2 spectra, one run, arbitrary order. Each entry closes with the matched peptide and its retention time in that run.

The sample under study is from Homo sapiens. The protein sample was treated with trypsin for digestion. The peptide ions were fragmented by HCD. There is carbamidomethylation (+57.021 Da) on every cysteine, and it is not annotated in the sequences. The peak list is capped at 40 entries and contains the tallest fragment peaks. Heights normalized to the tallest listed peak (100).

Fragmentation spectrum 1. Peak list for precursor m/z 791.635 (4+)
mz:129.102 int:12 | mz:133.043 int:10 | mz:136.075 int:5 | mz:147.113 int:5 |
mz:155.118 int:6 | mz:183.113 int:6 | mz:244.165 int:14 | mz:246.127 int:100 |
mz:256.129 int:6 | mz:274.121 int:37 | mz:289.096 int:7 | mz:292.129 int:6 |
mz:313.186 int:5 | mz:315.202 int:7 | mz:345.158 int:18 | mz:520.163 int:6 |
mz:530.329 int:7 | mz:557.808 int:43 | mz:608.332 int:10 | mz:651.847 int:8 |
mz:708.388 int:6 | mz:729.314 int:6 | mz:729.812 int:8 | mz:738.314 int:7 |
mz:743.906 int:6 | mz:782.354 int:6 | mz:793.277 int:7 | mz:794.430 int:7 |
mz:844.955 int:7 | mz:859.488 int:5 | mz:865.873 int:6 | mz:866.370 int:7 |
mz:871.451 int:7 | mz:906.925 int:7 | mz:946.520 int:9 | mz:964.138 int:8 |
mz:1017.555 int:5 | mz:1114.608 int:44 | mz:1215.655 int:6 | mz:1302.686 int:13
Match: CIACQCPSKQNQTTAISTPASSEISKAPK - 99%
Fragment annotation: {"a2+": 246.127, "y11+": 1114.608, "y11++": 557.808, "b2+": 274.121, "b3+": 345.158, "y2+": 244.165, "y13+": 1302.686, "y1-H2O+": 129.102, "y12++": 608.332, "a1+": 133.043, "y9+": 946.520, "y13++": 651.847, "y27+++": 964.138, "y3+": 315.202, "y16++": 794.430, "int(CQ)": 289.096, "b12++": 738.314, "y5+": 530.329, "b15-NH3++": 866.370, "b6+": 793.277, "y17++": 844.955, "y12+": 1215.655, "int(PAS)": 256.129, "b15-H2O++": 865.873, "int(ACQC)": 520.163, "y14++": 708.388, "y15++": 743.906, "y8+": 859.488, "int(PSK)": 313.186, "y1+": 147.113, "y10+": 1017.555}
tR = 43.3 min

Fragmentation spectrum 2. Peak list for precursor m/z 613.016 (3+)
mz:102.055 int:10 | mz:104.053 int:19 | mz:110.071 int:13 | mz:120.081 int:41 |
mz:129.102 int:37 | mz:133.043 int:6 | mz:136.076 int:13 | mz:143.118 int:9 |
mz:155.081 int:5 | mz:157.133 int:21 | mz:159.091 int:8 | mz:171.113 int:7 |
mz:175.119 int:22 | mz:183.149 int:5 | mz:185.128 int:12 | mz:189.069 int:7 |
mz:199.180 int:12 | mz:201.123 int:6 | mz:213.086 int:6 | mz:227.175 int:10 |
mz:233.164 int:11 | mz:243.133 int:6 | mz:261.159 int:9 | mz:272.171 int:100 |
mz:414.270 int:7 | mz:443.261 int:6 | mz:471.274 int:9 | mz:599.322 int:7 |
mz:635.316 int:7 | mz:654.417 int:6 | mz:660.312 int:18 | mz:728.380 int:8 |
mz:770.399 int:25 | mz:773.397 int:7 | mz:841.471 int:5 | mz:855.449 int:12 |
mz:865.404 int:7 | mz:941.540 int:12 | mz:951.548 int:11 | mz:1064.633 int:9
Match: ALLEKVPAELICLDPR - 99%
Fragment annotation: {"y2+": 272.171, "y1+": 175.119, "a2+": 157.133, "y5+": 660.312, "int(LL-CO)": 199.180, "b2+": 185.128, "b9+": 951.548, "int(LL)": 227.175, "immonium E": 102.055, "b10+": 1064.633, "y6+": 773.397, "b6+": 654.417, "immonium C(cam)": 133.043, "int(LE)": 243.133, "int(DP)": 213.086}
tR = 125.5 min